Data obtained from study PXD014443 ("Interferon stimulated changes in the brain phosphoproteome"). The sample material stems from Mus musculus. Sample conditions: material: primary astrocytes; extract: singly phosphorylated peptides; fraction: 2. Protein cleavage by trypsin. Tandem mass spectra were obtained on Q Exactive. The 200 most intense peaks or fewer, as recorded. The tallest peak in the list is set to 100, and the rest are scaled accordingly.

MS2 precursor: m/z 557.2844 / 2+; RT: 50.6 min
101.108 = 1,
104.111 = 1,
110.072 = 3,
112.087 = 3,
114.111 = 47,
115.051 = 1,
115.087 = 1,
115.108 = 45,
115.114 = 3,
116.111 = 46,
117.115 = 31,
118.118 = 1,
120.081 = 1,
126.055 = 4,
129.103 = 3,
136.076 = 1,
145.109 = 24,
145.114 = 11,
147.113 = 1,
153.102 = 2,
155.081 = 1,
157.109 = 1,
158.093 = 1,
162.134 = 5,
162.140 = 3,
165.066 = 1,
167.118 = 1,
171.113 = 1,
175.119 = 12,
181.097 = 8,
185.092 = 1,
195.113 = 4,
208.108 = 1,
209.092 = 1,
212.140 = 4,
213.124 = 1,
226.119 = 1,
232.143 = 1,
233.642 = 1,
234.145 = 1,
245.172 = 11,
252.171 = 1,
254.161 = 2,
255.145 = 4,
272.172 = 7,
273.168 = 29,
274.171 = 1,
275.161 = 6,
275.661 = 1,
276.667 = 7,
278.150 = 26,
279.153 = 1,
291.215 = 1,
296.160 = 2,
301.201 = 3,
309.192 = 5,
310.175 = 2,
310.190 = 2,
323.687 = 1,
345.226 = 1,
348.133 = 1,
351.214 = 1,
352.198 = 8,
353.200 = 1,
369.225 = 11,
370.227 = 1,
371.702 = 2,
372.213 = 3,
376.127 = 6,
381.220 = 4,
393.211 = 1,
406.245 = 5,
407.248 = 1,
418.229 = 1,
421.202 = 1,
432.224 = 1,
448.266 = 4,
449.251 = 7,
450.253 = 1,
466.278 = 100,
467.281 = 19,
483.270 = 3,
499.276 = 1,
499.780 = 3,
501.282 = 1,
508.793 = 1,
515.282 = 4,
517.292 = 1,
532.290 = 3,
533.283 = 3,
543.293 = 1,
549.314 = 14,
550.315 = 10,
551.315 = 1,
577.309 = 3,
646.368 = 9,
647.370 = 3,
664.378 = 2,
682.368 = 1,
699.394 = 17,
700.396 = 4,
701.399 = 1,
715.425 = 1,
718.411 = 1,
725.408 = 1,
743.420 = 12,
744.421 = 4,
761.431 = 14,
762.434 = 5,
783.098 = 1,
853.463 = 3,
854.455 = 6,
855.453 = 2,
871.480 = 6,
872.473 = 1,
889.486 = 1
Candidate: (+144.10)-QPPT(+79.97)PPPR
Estimated probability: 99%
Molecular formula: C44[13C]3H77N13[15N]O15P
Error: +3.7 ppm
Bond coverage: 5 of 7
Protein match: Rho guanine nucleotide exchange factor 17 (Arhgef17, Q80U35)
Location: 167-174
Protein's organism: Mus musculus
Measured neutral mass: 1112.554 Da
Peaks accounted for: 112.09 is immonium R-NH3, 114.11 is reporter, 115.11 is reporter, 115.11 is reporter, 116.11 is reporter, 117.12 is reporter, 118.12 is reporter isotope, 145.11 is cleaved tag, 157.11 is y1-H2O, 158.09 is y1-NH3, 167.12 is int. PP-CO, 175.12 is y1, 195.11 is int. PP, 233.64 is y4^2, 245.17 is a1, 254.16 is y2-H2O, 255.15 is y2-NH3, 272.17 is y2, 273.17 is b1, 274.17 is b1 isotope, 275.16 is y5-H3PO4^2, 275.66 is y5-H3PO4^2 isotope, 323.69 is y6-H3PO4^2, 351.21 is y3-H2O, 352.20 is y3-NH3, 353.20 is y3-NH3 isotope, 369.23 is y3, 370.23 is y3 isotope, 372.21 is y7-H3PO4^2, 376.13 is int. PPT(+79.97), 421.20 is y7^2, 448.27 is y4-H2O, 449.25 is y4-NH3, 450.25 is y4-NH3 isotope, 466.28 is y4, 467.28 is y4 isotope, 549.31 is y5-H3PO4, 550.32 is y5-H3PO4 isotope, 551.32 is y5-H3PO4 2nd isotope, 646.37 is y6-H3PO4, 647.37 is y6-H3PO4 isotope, 743.42 is y7-H3PO4, 744.42 is y7-H3PO4 isotope